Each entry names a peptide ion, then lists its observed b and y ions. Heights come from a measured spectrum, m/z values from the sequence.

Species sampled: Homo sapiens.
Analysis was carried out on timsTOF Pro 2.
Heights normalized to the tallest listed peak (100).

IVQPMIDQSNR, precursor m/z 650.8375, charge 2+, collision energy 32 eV
341.218 26 b_3
504.252 19 y_4
569.312 18 b_5
619.279 12 y_5
682.396 18 b_6
732.363 12 y_6
863.404 12 y_7
960.457 100 y_8
1088.515 12 y_9
1187.584 12 y_10

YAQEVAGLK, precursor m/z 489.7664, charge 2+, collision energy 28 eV
235.108 9 b_2
260.197 5 y_2
317.218 14 y_3
363.166 6 b_3
388.255 16 y_4
487.324 26 y_5
492.209 4 b_4
591.277 4 b_5
616.366 37 y_6
662.314 1 b_6
719.336 5 b_7
744.425 100 y_7
815.462 46 y_8
832.420 5 b_8

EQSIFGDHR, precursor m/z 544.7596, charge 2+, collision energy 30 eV
258.108 4 b_2
312.178 13 y_2
345.140 9 b_3
427.205 11 y_3
458.225 2 b_4
484.226 52 y_4
605.293 11 b_5
631.295 100 y_5
744.379 20 y_6
831.411 33 y_7
914.400 9 b_8
959.469 2 y_8

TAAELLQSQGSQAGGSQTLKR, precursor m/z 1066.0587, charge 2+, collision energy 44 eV
599.340 100 b_6
846.479 77 y_8
1045.575 80 y_10
1132.607 14 y_11
1189.628 66 y_12
1532.778 14 y_15

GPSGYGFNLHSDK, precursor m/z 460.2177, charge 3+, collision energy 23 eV
242.114 33 b_3
349.172 22 y_3
357.182 50 y_6 2+
459.227 39 y_8 2+
486.231 29 y_4
515.741 35 b_10 2+
540.759 33 y_9 2+
569.270 13 y_10 2+
599.315 29 y_5
612.786 100 y_11 2+
713.358 16 y_6
780.331 22 b_8
860.426 40 y_7
917.448 26 y_8
1224.564 5 y_11

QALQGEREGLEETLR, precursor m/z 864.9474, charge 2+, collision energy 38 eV
389.251 91 y_3
518.293 95 y_4
627.310 38 b_6
647.336 93 y_5
783.411 100 b_7
912.453 51 b_8
946.484 47 y_8
1211.601 38 b_11

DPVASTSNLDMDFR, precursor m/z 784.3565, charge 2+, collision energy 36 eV
213.087 40 b_2
312.155 64 b_3
322.187 72 y_2
383.193 100 b_4
437.214 46 y_3
470.225 90 b_5
568.255 46 y_4
571.272 40 b_6
658.304 8 b_7
683.282 35 y_5
772.347 36 b_8
796.366 52 y_6
885.431 27 b_9
910.409 45 y_7
997.441 98 y_8
1000.458 22 b_10
1098.488 47 y_9
1131.499 40 b_11
1185.521 46 y_10
1246.526 46 b_12
1256.558 41 y_11
1355.626 38 y_12

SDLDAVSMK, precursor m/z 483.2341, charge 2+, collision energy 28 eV
365.185 69 y_3
431.177 20 b_4
464.254 22 y_4
502.214 18 b_5
535.291 13 y_5
601.283 43 b_6
650.318 100 y_6
763.402 38 y_7
819.355 6 b_8
878.429 35 y_8

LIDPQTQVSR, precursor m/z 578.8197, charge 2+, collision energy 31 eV
227.175 14 b_2
262.151 17 y_2
342.202 41 b_3
361.219 9 y_3
439.255 6 b_4
489.278 15 y_4
567.314 12 b_5
590.326 30 y_5
718.384 24 y_6
796.420 13 b_7
815.437 100 y_7
895.488 9 b_8
930.464 56 y_8
1043.548 7 y_9

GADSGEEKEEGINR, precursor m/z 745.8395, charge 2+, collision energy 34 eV
402.246 79 y_3
459.267 98 y_4
517.189 82 b_6
588.310 98 y_5
646.231 100 b_7
717.353 97 y_6
845.448 74 y_7
974.490 39 y_8
1089.433 38 b_11
1103.533 43 y_9
1160.554 43 y_10
1247.586 41 y_11

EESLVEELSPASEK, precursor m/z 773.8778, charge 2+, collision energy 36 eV
259.092 28 b_2
346.124 81 b_3
363.187 64 y_3
459.209 28 b_4
531.277 71 y_5
558.277 97 b_5
618.309 100 y_6
687.320 52 b_6
731.393 85 y_7
816.362 34 b_7
860.436 41 y_8
929.446 25 b_8
989.479 74 y_9
1016.478 32 b_9
1088.547 37 y_10
1201.631 81 y_11
1288.663 57 y_12

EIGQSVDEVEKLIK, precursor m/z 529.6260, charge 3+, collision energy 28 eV
243.134 43 b_2
300.155 48 b_3
373.281 35 y_3
428.214 41 b_4
429.768 55 y_7 2+
487.282 40 y_8 2+
501.376 51 y_4
536.816 38 y_9 2+
580.332 64 y_10 2+
630.419 35 y_5
644.361 35 y_11 2+
664.341 65 b_12 2+
672.872 54 y_12 2+
729.341 40 b_7
729.414 17 y_13 2+
729.487 100 y_6
858.529 41 y_7
973.556 77 y_8
1072.625 7 y_9
1086.495 7 b_10
1159.657 15 y_10

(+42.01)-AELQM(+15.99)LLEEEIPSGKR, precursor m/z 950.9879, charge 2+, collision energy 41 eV
447.267 60 y_4
484.240 75 b_4
544.320 100 y_5
631.276 75 b_5
744.360 31 b_6
786.447 14 y_7
857.444 73 b_7
915.489 61 y_8
986.486 26 b_8
1044.532 27 y_9
1115.529 94 b_9
1157.616 13 y_10
1244.572 29 b_10
1270.700 88 y_11